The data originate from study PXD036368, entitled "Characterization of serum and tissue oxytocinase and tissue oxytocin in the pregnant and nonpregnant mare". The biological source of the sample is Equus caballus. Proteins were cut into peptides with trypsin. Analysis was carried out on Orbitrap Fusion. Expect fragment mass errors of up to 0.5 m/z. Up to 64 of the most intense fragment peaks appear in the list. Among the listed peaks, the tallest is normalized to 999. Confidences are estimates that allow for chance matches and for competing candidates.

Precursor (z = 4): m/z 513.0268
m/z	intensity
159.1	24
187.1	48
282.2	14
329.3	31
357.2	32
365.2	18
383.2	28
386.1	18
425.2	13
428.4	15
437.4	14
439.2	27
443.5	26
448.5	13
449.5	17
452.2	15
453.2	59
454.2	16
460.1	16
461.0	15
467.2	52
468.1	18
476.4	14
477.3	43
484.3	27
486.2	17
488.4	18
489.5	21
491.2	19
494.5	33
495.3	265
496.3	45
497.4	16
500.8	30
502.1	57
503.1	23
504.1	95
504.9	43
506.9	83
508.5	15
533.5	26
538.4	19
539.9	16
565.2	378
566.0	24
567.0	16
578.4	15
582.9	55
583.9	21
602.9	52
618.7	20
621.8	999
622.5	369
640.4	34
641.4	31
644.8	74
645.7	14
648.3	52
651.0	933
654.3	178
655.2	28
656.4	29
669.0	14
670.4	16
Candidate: VSGLGEKVDVGKDQEFTIK [secure, 99%]
Monoisotopic mass: 2048.0790 Da
Precursor mass error: -0.4 ppm
Intensity explained: 57%
Bonds covered: 6 of 18
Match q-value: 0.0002
Source protein: Filamin A (FLNA, F7BH02)
Location: 976-994
Neutral mass: 2048.078 Da
Labelled peaks:
159.1	24	a2
187.1	48	b2
282.2	14	?
329.3	31	?
357.2	32	b4
365.2	18	?
383.2	28	?
386.1	18	?
425.2	13	?
428.4	15	?
437.4	14	?
439.2	27	?
443.5	26	?
448.5	13	?
449.5	17	?
452.2	15	?
453.2	59	?
454.2	16	?
460.1	16	?
461.0	15	?
467.2	52	?
468.1	18	?
476.4	14	?
477.3	43	?
484.3	27	?
486.2	17	?
488.4	18	?
489.5	21	?
491.2	19	?
494.5	33	?
495.3	265	?
496.3	45	?
497.4	16	?
500.8	30	?
502.1	57	?
503.1	23	?
504.1	95	?
504.9	43	?
506.9	83	?
508.5	15	?
533.5	26	y9^2+
538.4	19	?
539.9	16	?
565.2	378	y15^3+
566.0	24	?
567.0	16	?
578.4	15	?
582.9	55	y10^2+
583.9	21	?
602.9	52	?
618.7	20	?
621.8	999	y17^3+
622.5	369	?
640.4	34	y11^2+
641.4	31	?
644.8	74	?
645.7	14	?
648.3	52	?
651.0	933	y18^3+
654.3	178	b7-NH3
655.2	28	b7-NH3 iso1
656.4	29	?
669.0	14	?
670.4	16	?